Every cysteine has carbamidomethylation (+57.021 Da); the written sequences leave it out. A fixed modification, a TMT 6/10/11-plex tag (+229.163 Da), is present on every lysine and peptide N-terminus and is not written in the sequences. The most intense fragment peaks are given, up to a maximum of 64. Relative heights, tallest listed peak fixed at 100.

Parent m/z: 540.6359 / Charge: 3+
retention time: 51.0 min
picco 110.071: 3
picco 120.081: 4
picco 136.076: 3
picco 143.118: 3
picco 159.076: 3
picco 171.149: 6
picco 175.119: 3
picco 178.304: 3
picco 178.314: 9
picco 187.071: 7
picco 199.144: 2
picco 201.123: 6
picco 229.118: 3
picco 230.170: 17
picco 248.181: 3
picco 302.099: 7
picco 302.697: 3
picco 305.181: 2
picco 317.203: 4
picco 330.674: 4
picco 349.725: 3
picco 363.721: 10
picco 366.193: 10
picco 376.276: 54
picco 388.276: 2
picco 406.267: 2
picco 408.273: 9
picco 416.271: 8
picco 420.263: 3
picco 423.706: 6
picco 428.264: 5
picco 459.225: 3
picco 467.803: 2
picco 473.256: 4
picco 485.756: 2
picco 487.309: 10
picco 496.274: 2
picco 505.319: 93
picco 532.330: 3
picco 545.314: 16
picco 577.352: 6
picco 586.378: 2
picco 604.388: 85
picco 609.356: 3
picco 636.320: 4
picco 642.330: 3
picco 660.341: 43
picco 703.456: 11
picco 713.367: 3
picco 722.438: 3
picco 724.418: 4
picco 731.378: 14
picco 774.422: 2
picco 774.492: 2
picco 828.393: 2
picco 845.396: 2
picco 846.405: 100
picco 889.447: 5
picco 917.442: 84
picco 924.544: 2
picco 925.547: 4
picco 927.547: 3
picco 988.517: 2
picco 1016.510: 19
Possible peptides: {"SVEDAN(+0.98)AVVEK": "99%"}
Mods: deamidation on N6 | Formula: C64[13C]8H120N14[15N]2O25 | Calculated mass: 1618.8820 Da | Precursor error: +2.4 ppm | Share of listed intensity explained: 82% | Cleavages seen: 10 of 10 | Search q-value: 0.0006 | Neutral mass: 1618.886 Da
Interpreted peaks:
159.076 int(DA-CO)
171.149 int(VV-CO)
187.071 int(DA)
199.144 int(VV)
201.123 int(VE-CO)
229.118 int(VE)
230.170 cleaved tag
302.099 int(DAN(+0.98))
302.697 y3 2+
317.203 b1
376.276 y1
388.276 a2
416.271 b2
487.309 y2-H2O
505.319 y2
545.314 b3
586.378 y3-H2O
604.388 y3
642.330 b4-H2O
660.341 b4
703.456 y4
713.367 b5-H2O
731.378 b5
774.492 y5
828.393 b6-H2O
846.405 b6
889.447 a7
917.442 b7
988.517 a8
1016.510 b8

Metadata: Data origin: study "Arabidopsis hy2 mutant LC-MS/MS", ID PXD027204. Sampled organism(s): Arabidopsis thaliana. Sample details: strain: Col-4; material: seedlings; genotype: wild type; medium: half-strength Murashige and Skoog, 1% sucrose, agar; fraction: 5. The protease here was trypsin. The measurements used Orbitrap Fusion Lumos as the mass spectrometer and HCD for fragmentation.